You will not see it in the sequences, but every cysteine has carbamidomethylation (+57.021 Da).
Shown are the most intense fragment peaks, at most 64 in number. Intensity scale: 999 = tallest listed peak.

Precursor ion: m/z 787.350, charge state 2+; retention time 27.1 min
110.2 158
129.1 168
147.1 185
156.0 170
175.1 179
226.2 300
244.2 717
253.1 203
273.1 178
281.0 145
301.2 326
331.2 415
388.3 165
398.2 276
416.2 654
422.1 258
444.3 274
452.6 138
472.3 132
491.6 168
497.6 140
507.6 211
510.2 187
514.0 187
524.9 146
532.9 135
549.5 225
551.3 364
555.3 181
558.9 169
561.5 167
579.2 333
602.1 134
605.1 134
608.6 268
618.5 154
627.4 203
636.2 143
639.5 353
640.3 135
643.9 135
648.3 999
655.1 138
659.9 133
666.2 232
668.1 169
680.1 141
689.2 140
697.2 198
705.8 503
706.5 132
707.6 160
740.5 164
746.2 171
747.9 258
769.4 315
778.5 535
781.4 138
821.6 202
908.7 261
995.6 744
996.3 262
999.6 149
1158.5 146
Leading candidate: YDHYSSGQSAFSPK - very high
PTMs: none
Calculated monoisotopic mass: 1572.6845 Da
Share of listed intensity explained: 50%
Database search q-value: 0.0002
Observed mass: 1572.685 Da
Order not fixed by the main ion series: D2-H3, G7-Q8, A10-F11
Peak annotations: imm H (110.2), y1-H2O (129.1), y1 (147.1), y2-H2O (226.2), y2 (244.2), y3 (331.2), a3 (388.3), b3-H2O (398.2), b3 (416.2), y5 (549.5), a4 (551.3), b4 (579.2), y6 (636.2), y12-H2O^2 (639.5), b5-H2O or y12^2 (648.3), b5 (666.2), y13^2 (705.8), parent-H2O^2 (778.5), y8 (821.6), y10 (995.6), y11 (1158.5)

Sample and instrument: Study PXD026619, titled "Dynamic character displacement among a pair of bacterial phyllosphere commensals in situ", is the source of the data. Species in the dataset: Rhizobium sp. Leaf68 and Sphingomonas sp. Leaf257. The protein sample was treated with trypsin for digestion. Spectra were acquired by HCD fragmentation; the instrument was Orbitrap Fusion. Expect fragment mass errors of up to 0.5 m/z.